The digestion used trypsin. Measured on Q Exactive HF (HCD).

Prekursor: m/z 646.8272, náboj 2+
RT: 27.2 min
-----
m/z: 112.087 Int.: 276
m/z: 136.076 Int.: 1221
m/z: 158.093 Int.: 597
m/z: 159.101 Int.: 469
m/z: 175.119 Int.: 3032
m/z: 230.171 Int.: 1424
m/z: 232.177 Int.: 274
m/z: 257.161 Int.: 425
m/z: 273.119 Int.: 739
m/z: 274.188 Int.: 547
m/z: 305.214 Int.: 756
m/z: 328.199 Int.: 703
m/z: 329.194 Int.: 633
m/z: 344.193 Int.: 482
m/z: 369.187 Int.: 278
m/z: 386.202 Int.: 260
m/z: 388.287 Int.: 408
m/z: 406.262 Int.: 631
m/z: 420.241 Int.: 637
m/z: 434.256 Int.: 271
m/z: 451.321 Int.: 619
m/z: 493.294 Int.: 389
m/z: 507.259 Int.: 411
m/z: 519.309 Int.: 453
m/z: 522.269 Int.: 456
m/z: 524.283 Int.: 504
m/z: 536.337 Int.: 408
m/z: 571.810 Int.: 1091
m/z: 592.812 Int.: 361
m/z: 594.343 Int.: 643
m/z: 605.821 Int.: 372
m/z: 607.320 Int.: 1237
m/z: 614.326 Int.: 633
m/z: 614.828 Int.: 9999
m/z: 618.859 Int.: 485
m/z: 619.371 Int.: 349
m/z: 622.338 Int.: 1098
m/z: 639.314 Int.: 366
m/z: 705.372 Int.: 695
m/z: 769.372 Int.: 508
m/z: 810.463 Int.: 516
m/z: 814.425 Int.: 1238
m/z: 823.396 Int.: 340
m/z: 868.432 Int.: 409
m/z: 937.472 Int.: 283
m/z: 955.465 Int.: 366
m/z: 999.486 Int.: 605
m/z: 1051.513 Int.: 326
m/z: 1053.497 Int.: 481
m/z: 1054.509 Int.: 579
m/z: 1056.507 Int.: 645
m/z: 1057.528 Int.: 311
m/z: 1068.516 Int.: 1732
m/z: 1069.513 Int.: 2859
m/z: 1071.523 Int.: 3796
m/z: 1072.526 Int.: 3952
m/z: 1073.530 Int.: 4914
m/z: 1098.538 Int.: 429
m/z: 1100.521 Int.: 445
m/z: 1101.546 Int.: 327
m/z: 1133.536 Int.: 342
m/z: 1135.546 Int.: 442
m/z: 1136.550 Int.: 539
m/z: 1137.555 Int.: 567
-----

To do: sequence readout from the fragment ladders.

Neutral precursor mass: 1291.640 Da, from m/z 646.8272 at charge 2+.

y ions in order from the C-terminus, measured from water plus a proton (19.018):
y1 175.119: +156.101 = R
y2 274.188: +99.069 = V
y4 524.283: +250.095 = a gap that may be S + Y (this step gives no order)
Last y -> MH+ (whole peptide): 768.36 = an unresolved gap

Starting from a proton (1.007), the b series reads from the N-terminus:
b1 406.262: +405.255 = T with the terminal +304.21
b2 493.294: +87.032 = S
b3 622.338: +129.044 = E
b4 769.372: +147.034 = M(+15.99)

These singly charged ions give only part of the sequence: [TMTpro]-TSEM[Oxidation][250.095 Da]VR.

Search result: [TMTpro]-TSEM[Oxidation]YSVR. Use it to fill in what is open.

- YS: calculated 250.095, observed 250.095
Whole peptide: calculated 1291.640 Da, measured 1291.640.

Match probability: 99%
Explained peaks: y1 175.119, y2 274.188, y4 524.283, b1 406.262, b2 493.294, b3 622.338, b4 769.372, y1-NH3 158.093, y2-NH3 257.161, y3-NH3 344.193, y4-NH3 507.259, y5-CH4SO 607.320, y7-CH4SO 823.396, b4-CH4SO 705.372, b5-CH4SO 868.432, b6-CH4SO 955.465, b7-H2O 1100.521, a3 594.343, p-CH4SO++ 614.828, R-NH3 immonium 112.087, Y immonium 136.076, intact tag 305.214